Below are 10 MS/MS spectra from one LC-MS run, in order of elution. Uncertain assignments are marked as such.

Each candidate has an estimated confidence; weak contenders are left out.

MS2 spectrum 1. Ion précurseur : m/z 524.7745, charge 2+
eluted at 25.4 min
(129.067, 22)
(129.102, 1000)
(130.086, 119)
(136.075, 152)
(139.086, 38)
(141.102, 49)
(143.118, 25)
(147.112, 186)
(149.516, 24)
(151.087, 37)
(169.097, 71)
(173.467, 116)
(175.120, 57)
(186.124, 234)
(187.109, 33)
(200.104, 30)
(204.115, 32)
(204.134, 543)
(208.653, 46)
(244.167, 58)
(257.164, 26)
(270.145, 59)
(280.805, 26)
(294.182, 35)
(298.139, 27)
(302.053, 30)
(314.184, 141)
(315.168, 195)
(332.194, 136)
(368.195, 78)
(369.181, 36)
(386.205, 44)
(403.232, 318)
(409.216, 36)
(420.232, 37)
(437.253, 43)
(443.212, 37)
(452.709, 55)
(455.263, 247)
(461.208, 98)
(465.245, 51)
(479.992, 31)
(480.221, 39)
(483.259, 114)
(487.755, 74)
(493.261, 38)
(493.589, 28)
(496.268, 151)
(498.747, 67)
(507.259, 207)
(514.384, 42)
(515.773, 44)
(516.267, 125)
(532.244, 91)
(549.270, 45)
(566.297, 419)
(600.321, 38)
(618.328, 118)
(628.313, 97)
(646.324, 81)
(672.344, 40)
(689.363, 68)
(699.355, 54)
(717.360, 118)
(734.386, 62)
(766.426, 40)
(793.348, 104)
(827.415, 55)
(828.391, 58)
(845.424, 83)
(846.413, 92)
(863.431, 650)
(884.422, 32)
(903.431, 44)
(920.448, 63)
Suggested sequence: GKD(-h2o)SLYAQGK
Confidence in the match: 80%
Alternatives: GKDS(-h2o)LYAQGK, 5%
These differ only in where the modification sits.
Protein match: Large ribosomal subunit protein eL42 (RPL36A, P83881)
Peaks accounted for (best match): 129.102 = y1-H2O | 863.431 = y8 | 204.134 = y2 | 566.297 = y5 | 403.232 = y4 | 455.263 = a5 | 186.124 = b2 | 315.168 = y3-NH3 | 147.112 = y1 | 136.075 = Imm-Y | 496.268 = y9(2+) | 314.184 = y3-H2O | 332.194 = y3 | 516.267 = parent-NH3(2+) | 130.086 = y1-NH3 | 717.360 = b7 | 618.328 = a6 | 483.259 = b5 | 461.208 = internal D(-h2o)SLY | 628.313 = b6-H2O | 845.424 = b8 | 646.324 = b6 | 487.755 = y9-NH3(2+) | 169.097 = b2-NH3 | 689.363 = a7 | 828.391 = b8-NH3 | 827.415 = b8-H2O | 699.355 = b7-H2O | 465.245 = b5-H2O | 549.270 = y5-NH3 | 515.773 = parent-H2O(2+) | 386.205 = y4-NH3 | 443.212 = b9-NH3(2+) | 187.109 = y2-NH3 | 200.104 = internal AQ | 298.139 = internal D(-h2o)SL

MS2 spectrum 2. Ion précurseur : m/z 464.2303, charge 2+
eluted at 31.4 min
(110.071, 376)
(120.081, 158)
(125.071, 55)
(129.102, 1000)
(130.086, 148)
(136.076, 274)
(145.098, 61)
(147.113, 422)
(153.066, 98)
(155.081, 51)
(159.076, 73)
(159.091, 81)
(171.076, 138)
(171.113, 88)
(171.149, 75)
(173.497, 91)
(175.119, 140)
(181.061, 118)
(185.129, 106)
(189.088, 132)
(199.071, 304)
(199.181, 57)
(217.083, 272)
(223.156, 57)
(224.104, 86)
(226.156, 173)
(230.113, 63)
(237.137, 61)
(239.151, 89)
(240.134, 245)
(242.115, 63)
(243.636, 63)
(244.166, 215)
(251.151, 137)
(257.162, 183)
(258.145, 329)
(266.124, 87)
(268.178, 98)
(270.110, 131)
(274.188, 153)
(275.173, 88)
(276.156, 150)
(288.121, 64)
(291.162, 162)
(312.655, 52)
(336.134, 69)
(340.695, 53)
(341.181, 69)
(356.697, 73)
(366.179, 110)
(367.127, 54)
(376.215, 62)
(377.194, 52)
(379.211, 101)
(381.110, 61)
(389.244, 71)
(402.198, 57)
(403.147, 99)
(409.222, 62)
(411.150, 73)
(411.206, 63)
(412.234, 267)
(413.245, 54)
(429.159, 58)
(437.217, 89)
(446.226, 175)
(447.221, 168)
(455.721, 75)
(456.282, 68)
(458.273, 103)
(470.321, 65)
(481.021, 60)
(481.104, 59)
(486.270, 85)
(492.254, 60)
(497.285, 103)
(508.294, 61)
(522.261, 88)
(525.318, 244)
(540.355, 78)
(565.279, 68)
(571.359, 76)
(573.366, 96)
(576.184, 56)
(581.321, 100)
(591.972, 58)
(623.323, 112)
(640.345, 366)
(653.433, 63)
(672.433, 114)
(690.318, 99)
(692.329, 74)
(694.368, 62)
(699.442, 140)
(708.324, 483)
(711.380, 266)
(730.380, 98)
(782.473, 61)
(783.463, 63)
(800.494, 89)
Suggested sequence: (fo)-STADLHQK
Confidence in the match: 70%
Alternatives: S(fo)TADLHQK, 10%; something unlisted, 20%
These differ only in where the modification sits.
Protein match: Nostrin (NOSTRIN, Q8IVI9)
Peaks accounted for (best match): 129.102 = y1-H2O | 147.113 = y1 | 110.071 = Imm-H | 640.345 = y5 | 258.145 = y2-NH3 | 199.071 = b2-H2O | 217.083 = b2 | 412.234 = y3 | 711.380 = y6 | 525.318 = y4 | 257.162 = y2-H2O | 130.086 = y1-NH3 | 189.088 = a2 | 270.110 = b3-H2O | 623.323 = y5-NH3 | 366.179 = internal DLH | 379.211 = internal LHQ | 403.147 = b4 | 437.217 = internal ADLH | 275.173 = y2 | 455.721 = parent-NH3(2+) | 288.121 = b3 | 508.294 = y4-NH3

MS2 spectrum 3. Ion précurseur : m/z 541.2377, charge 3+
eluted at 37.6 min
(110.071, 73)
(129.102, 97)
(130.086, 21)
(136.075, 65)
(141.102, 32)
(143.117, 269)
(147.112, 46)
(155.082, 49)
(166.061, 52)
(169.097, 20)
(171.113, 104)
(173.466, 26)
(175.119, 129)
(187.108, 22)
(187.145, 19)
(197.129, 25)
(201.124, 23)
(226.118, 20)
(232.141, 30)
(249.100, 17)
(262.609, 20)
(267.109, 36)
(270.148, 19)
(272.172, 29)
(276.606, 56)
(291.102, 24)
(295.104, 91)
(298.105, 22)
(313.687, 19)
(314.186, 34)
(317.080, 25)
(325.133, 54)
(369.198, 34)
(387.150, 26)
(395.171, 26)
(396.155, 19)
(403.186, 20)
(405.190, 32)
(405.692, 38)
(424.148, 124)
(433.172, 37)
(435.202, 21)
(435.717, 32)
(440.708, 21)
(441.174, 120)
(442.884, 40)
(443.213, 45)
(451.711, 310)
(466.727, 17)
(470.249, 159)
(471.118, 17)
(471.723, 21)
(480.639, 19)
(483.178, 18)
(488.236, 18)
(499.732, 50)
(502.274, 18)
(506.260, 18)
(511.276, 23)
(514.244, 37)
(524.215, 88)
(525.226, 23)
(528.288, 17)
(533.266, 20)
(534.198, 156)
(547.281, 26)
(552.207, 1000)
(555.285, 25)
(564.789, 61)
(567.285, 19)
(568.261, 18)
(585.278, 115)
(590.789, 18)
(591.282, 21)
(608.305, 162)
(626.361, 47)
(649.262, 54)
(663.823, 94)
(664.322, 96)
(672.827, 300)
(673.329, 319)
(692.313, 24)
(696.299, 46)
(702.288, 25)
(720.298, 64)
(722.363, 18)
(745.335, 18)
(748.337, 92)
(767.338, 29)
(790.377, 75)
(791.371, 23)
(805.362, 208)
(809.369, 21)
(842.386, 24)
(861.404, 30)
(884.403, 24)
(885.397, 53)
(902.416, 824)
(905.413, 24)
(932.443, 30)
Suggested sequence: (fo)-HEEQPAPGYDTHGR
Confidence in the match: 90%
Precursor error: -0.3 ppm | Intensity explained: 57% | Bonds covered: 13 of 13 | Protein match: Tight junction protein 1 (TJP1, Q07157)
Peaks accounted for: 552.207 = b4 | 902.416 = y8 | 451.711 = y8(2+) | 805.362 = y7 | 470.249 = y4 | 534.198 = b4-H2O | 175.119 = y1 | 424.148 = b3 | 585.278 = y5 | 748.337 = y6 | 295.104 = b2 | 524.215 = a4 | 110.071 = Imm-H | 136.075 = Imm-Y | 720.298 = b6 | 276.606 = b4(2+) | 649.262 = b5 | 325.133 = b5(2+) | 885.397 = y8-NH3 | 166.061 = b1 | 155.082 = internal PG | 433.172 = internal PGYD | 267.109 = a2 | 369.198 = y3 | 141.102 = internal PA-CO | 232.141 = y2 | 387.150 = internal EEQ | 702.288 = b6-H2O | 884.403 = y8-H2O | 169.097 = internal PA | 226.118 = internal QP | 403.186 = y7(2+) | 396.155 = a3 | 590.789 = y11-H2O(2+)

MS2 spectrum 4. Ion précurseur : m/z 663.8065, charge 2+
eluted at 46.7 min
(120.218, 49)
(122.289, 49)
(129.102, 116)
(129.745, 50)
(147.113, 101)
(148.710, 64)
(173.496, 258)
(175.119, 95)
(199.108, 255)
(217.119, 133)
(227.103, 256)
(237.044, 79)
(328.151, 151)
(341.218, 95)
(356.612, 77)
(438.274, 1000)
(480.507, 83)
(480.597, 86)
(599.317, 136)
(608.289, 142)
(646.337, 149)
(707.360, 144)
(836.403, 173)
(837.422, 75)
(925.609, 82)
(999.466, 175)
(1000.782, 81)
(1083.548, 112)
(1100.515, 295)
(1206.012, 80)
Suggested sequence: PETYEVDSGTTK
Confidence in the match: 99%
Precursor error: -0.2 ppm | Intensity explained: 39% | Bonds covered: 6 of 11 | Protein match: DNA-directed RNA polymerase I subunit RPA43 (POLR1F, Q3B726)
Peaks accounted for: 1100.515 = y10 | 227.103 = b2 | 199.108 = a2 | 999.466 = y9 | 836.403 = y8 | 328.151 = b3 | 707.360 = y7 | 608.289 = y6 | 129.102 = y1-H2O | 147.113 = y1

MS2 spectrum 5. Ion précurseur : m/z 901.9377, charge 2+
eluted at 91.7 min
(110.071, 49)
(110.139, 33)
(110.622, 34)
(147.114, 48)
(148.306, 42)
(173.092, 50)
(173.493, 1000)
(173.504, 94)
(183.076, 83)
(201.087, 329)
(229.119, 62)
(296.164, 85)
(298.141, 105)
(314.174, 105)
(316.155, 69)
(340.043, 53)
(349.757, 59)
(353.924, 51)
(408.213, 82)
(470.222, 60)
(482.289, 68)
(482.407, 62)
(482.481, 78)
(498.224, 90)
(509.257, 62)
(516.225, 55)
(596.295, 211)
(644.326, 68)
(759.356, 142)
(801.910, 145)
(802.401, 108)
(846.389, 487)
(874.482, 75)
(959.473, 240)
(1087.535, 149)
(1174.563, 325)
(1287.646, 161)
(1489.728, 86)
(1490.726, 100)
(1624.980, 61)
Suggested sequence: EALN(deam)SLSQLSYSTSSSK
Confidence in the match: 98%
Precursor error: +1.5 ppm | Intensity explained: 60% | Bonds covered: 12 of 16 | Protein match: Ankycorbin (RAI14, Q9P0K7)
Peaks accounted for: 846.389 = y8 | 201.087 = b2 | 1174.563 = y11 | 959.473 = y9 | 596.295 = y6 | 1287.646 = y12 | 1087.535 = y10 | 801.910 = y15(2+) | 759.356 = y7 | 314.174 = b3 | 1490.726 = y14 isotope | 498.224 = b5-H2O | 1489.728 = y14 | 296.164 = b3-H2O | 183.076 = b2-H2O | 408.213 = y4 | 644.326 = y12(2+) | 229.119 = internal LN(deam) | 509.257 = y5 | 516.225 = b5 | 173.092 = a2 | 147.114 = y1

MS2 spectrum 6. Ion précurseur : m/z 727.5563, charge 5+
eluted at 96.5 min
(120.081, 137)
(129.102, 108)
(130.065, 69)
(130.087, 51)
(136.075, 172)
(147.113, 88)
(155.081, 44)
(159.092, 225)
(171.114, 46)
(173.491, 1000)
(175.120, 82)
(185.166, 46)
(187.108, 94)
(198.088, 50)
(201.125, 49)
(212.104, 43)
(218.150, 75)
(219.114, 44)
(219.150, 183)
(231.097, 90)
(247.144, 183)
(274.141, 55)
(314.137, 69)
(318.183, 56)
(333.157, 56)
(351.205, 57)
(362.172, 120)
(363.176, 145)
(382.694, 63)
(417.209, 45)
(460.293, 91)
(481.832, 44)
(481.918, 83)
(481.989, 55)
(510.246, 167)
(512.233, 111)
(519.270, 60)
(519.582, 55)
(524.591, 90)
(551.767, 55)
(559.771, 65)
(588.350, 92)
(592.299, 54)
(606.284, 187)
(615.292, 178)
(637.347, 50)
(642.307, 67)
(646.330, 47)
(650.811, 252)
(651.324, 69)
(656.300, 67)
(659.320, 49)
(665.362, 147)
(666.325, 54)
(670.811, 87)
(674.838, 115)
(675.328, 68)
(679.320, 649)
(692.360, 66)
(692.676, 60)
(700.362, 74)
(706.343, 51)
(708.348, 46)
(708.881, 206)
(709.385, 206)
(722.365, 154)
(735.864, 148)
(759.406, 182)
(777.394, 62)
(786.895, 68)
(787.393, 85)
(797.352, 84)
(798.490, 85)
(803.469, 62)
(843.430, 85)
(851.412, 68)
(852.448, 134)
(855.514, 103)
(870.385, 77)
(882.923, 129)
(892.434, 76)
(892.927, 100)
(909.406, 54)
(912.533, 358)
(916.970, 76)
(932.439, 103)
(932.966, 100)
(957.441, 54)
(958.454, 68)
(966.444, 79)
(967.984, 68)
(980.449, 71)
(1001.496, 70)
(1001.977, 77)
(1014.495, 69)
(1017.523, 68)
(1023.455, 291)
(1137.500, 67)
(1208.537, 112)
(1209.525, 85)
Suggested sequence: RVEHNQSYSQAGITETEWTSGSSK(cm)GGPLQALTR
Confidence in the match: 70%
Alternatives: something unlisted, 30%
Peaks accounted for: 679.320 = b12(2+) | 912.533 = y9 | 650.811 = b11(2+) | 159.092 = Imm-W | 708.881 = y14(2+) | 709.385 = y14(2+) isotope | 606.284 = b10-H2O(2+) | 759.406 = y15(2+) | 615.292 = b10(2+) | 136.075 = Imm-Y | 735.864 = b13(2+) | 665.362 = y13(2+) | 120.081 = b2-NH3(2+) | 852.448 = y16(2+) | 855.514 = y8 | 892.927 = b16-NH3(2+) | 588.350 = y5 | 460.293 = y4 | 524.591 = b14(3+) | 670.811 = b12-NH3(2+) | 798.490 = y7 | 843.430 = y16-H2O(2+) | 175.120 = y1 | 892.434 = b16-H2O(2+) | 916.970 = y17(2+) | 700.362 = y14-NH3(2+) | 1014.495 = b8 | 851.412 = b7 | 382.694 = b6(2+) | 957.441 = b17-NH3(2+) | 417.209 = b7-H2O(2+) | 212.104 = internal GGP

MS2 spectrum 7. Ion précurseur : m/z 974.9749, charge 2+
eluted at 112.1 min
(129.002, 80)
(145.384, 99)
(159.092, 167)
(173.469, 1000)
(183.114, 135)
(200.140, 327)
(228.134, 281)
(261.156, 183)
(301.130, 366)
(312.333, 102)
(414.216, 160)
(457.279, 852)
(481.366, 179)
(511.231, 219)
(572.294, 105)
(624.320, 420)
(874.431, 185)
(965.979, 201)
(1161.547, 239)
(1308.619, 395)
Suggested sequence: QVWNIFSEASNSEPVNK
Confidence in the match: 90%
Precursor error: +1.3 ppm | Intensity explained: 70% | Bonds covered: 7 of 16 | Protein match: Cell growth-regulating nucleolar protein (LYAR, Q9NX58)
Peaks accounted for: 457.279 = y4 | 624.320 = b5-NH3 | 1308.619 = y12 | 301.130 = internal WN | 200.140 = a2 | 228.134 = b2 | 1161.547 = y11 | 511.231 = b4-NH3 | 965.979 = parent-H2O(2+) | 874.431 = y8 | 261.156 = y2 | 159.092 = Imm-W | 414.216 = b3

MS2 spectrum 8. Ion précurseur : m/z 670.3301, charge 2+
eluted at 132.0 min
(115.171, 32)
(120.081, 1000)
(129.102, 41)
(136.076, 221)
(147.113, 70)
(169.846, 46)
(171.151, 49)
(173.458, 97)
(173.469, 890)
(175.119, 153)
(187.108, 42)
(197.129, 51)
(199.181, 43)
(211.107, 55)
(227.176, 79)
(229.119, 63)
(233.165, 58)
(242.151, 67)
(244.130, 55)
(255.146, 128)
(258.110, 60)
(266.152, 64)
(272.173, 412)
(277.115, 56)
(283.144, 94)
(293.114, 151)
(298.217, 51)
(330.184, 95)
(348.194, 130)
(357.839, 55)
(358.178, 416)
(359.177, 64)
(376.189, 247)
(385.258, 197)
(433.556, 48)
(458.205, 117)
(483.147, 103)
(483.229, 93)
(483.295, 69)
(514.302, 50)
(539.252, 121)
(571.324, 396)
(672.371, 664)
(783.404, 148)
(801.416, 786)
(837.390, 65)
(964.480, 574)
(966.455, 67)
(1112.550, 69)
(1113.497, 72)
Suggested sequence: (fo)-LSFYETGEIPR
Confidence in the match: 90%
Precursor error: +0.0 ppm | Intensity explained: 67% | Bonds covered: 9 of 10 | Protein match: Nucleolar protein 56 (NOP56, O00567)
Peaks accounted for: 120.081 = Imm-F | 801.416 = y7 | 672.371 = y6 | 964.480 = y8 | 358.178 = b3-H2O | 272.173 = y2 | 571.324 = y5 | 376.189 = b3 | 136.076 = Imm-Y | 385.258 = y3 | 175.119 = y1 | 293.114 = internal YE | 783.404 = y7-H2O | 348.194 = a3 | 255.146 = y2-NH3 | 539.252 = b4 | 229.119 = b2 | 211.107 = b2-H2O | 514.302 = y4

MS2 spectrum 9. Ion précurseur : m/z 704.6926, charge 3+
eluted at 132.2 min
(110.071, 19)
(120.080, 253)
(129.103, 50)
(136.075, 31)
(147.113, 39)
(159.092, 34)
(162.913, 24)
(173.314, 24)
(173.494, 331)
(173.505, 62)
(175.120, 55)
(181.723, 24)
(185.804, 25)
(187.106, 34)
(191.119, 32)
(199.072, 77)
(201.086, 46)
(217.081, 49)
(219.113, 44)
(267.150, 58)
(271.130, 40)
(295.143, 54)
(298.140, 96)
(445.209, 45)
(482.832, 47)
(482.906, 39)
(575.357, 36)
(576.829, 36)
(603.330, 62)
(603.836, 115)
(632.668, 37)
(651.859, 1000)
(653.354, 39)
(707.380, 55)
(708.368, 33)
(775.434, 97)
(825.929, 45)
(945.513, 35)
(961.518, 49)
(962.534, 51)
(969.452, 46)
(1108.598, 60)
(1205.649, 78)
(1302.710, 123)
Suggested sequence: ESVFFAEPPFK(cm)AEISSIR
Confidence in the match: 40%
Alternatives: something unlisted, 60%
Peaks accounted for: 651.859 = y11(2+) | 120.080 = Imm-F | 1302.710 = y11 | 775.434 = y7 | 298.140 = b3-H2O | 1205.649 = y10 | 199.072 = b2-H2O | 603.330 = y10(2+) | 1108.598 = y9 | 267.150 = internal FF-CO | 175.120 = y1 | 707.380 = y12-H2O(2+) | 295.143 = internal FF | 217.081 = b2 | 961.518 = y8 | 201.086 = internal AE | 445.209 = b4-H2O | 219.113 = internal FA | 632.668 = y16(3+) | 575.357 = y5 | 187.106 = internal SV | 191.119 = internal FA-CO

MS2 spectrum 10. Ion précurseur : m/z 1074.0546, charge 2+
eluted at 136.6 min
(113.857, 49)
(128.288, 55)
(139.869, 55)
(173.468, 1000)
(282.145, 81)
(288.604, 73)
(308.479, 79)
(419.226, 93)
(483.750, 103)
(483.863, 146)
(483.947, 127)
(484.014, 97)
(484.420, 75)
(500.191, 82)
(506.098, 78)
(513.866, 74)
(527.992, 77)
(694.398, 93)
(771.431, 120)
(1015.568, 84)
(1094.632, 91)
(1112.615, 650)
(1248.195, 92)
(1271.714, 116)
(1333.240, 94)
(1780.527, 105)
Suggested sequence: INC(cm)VAAVFSAPPFPAAIGSQK isolated at M+1
Confidence in the match: 60%
Alternatives: something unlisted, 40%
Peaks accounted for: 1112.615 = y11 | 771.431 = y8 | 419.226 = y4 | 1015.568 = y10

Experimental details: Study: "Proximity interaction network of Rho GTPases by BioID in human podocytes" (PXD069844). organism=Homo sapiens. Sample conditions: material: immortalized podocytes, streptavidin pulldown; treatment: BioID bait Rac1; genotype: nucleotide-free mutant. Protease used: trypsin. The mass spectrometer used for acquisition was Orbitrap Fusion.